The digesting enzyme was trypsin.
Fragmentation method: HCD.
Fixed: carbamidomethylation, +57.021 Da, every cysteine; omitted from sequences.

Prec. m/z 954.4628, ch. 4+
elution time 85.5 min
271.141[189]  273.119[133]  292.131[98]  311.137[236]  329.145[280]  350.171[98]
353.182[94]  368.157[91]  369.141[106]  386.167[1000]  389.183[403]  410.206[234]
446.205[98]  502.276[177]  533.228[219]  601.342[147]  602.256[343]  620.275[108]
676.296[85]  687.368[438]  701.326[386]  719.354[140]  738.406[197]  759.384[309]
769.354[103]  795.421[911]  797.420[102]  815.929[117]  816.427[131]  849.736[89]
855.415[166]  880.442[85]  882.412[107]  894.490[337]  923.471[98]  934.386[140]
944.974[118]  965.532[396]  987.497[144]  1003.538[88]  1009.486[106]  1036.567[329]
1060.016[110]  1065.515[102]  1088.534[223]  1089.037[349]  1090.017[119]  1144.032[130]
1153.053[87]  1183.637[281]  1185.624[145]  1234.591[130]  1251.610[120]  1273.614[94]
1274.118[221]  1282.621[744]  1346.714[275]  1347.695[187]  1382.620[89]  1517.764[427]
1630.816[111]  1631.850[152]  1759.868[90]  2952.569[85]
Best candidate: (ac)-ASQGFSVYVGNVPYQGTEEEIGNYFAAVGHVNNVR
Assignment confidence: 99%
Modified residues: acetylation on the N-terminus
Chemical formula: C170H248N46O55
Theoretical neutral mass: 3813.8023 Da
Precursor error: +5.2 ppm
Share of listed intensity explained: 80%
Cleavages seen: 23 of 34
Observed mass: 3813.822 Da
Peak labels:
b4	386.167
y7	795.421
y23^2	1282.621
y14	1517.764
internal PYQ	389.183
y9	965.532
b7-H2O	701.326
y20^2 isotope	1089.037
b6-H2O	602.256
y8	894.490
y10	1036.567
y14^2	759.384
y11	1183.637
b3	329.145
y12	1346.714
b3-H2O	311.137
y20^2	1088.534
y23-NH3^2	1274.118
b5	533.228
y6	738.406
internal VGN	271.141
y4	502.276
y23^3	855.415
y5	601.342
internal SQG	273.119
y15^2 isotope	816.427
y21-NH3^2	1144.032
y34^3	1234.591
b12	1251.610
y17^2	944.974
y15^2	815.929
y15	1630.816
y19^2	1060.016
b6	620.275
b8	882.412
b4-NH3	369.141
y18^2	1009.486
internal PYQG	446.205
internal YQ	292.131
internal SVY	350.171
y23-H2O^2	1273.614
b4-H2O	368.157
y16	1759.868
internal PYQGTE	676.296
y16^2	880.442